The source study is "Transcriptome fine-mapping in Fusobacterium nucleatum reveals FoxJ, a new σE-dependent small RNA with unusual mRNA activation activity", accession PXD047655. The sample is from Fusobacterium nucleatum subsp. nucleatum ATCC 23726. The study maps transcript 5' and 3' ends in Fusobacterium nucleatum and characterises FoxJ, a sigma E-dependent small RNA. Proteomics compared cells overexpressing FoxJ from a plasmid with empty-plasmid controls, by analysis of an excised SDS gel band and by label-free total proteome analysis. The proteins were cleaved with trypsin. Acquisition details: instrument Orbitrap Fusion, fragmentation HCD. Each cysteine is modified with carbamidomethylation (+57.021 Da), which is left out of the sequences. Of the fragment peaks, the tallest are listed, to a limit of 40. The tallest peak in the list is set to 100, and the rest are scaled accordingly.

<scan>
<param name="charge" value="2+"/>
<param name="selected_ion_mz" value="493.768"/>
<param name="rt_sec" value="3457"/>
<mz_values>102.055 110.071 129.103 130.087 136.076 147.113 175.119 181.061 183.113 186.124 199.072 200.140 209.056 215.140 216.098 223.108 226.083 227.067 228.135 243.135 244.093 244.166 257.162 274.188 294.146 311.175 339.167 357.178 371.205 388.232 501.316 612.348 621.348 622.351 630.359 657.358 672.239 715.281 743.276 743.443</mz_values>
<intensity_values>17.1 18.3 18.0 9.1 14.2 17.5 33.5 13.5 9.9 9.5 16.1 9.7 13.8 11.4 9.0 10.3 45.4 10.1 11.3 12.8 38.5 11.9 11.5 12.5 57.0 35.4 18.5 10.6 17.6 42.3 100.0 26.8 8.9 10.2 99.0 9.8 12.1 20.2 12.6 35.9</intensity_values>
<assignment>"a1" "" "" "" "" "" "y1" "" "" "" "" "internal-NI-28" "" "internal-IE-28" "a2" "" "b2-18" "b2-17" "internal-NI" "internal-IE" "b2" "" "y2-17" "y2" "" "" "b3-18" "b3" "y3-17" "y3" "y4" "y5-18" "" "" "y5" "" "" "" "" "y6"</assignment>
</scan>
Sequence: ENIEINVR (prob. 99%)
PTMs: none
Calculated mass: 985.5193 Da
Intensity explained: 64%
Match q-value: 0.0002
Taxon: Fusobacterium nucleatum
Observed mass: 985.521 Da
Residues the ladder does not order: E1-N2